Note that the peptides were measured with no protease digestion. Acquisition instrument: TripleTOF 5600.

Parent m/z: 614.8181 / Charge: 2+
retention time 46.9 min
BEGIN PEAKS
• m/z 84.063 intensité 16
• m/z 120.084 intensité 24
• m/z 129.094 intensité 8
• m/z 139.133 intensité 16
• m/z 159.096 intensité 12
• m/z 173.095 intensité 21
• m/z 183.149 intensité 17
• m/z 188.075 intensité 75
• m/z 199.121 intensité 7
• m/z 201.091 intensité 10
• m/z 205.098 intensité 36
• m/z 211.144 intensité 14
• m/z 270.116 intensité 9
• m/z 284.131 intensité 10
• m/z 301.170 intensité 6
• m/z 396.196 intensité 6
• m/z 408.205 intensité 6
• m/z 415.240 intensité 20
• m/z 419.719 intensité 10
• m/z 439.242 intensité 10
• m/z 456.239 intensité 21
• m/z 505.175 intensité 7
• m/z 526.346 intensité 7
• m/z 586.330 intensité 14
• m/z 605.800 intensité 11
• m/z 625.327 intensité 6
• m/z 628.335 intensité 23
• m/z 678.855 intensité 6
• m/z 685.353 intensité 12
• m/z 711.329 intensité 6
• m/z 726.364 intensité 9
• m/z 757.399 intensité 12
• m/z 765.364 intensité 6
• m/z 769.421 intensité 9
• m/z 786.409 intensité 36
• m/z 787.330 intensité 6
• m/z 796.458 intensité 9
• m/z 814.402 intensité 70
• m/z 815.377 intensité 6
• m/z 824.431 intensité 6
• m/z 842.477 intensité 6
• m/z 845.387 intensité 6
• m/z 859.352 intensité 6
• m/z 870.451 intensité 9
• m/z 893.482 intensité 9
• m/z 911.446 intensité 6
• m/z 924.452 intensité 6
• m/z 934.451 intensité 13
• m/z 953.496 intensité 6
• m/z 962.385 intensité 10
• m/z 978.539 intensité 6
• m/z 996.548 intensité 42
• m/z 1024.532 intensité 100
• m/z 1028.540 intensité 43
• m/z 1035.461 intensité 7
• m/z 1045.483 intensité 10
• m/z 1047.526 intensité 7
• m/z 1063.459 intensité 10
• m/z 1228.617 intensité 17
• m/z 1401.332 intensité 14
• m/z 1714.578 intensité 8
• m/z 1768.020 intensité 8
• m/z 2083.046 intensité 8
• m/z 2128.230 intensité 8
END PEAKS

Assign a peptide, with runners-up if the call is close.
AESALRGEPLW (99%)

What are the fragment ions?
{"173.095": "a2", "201.091": "b2", "205.098": "y1", "415.240": "y3", "456.239": "b9^2", "628.335": "b6", "685.353": "b7", "757.399": "y6", "786.409": "a8", "814.402": "b8", "911.446": "b9", "996.548": "a10", "1024.532": "b10", "1028.540": "y9"}

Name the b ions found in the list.
b2, b6, b7, b8, b9 and b10.